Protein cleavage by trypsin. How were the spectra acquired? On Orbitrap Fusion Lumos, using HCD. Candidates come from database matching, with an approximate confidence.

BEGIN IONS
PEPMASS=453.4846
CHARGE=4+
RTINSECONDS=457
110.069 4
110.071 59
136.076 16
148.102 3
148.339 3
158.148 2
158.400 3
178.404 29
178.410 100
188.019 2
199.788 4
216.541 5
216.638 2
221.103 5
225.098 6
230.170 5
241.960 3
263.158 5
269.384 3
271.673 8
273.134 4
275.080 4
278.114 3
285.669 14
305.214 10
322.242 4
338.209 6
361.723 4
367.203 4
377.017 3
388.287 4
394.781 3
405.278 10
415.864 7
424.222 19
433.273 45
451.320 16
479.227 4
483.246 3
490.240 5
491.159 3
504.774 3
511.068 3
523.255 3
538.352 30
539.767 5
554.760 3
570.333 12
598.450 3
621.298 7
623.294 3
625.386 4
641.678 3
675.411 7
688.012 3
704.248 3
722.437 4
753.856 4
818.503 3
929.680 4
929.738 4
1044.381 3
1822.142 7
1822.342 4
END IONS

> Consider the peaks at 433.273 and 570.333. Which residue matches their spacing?
The two peaks differ by 137.060; this matches histidine (H), residue mass 137.059.

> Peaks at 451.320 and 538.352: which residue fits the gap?
The residue mass of serine (S) is 87.032, which matches the gap of 87.032.

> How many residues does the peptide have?
Length: 9 residues.

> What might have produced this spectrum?
[+304.2071]-QHYNC[+57.0215]EHSK[+304.2071] (99%)

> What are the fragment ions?
mz,ion
451.320,y1
538.352,y2
675.411,y3
338.209,y3++
539.767,y6++
621.298,y7++
433.273,b1
570.333,b2
285.669,b2++
367.203,b3++
424.222,b4++
405.278,a1
225.098,HS internal
275.080,NC[+57.0215] internal
278.114,YN internal
110.071,immonium H
136.076,immonium Y
305.214,whole tag

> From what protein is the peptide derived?
Serpin H1 (SERPINH1, P50454), residues 152 to 160.

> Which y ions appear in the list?
y1, y2, y3, y6 and y7.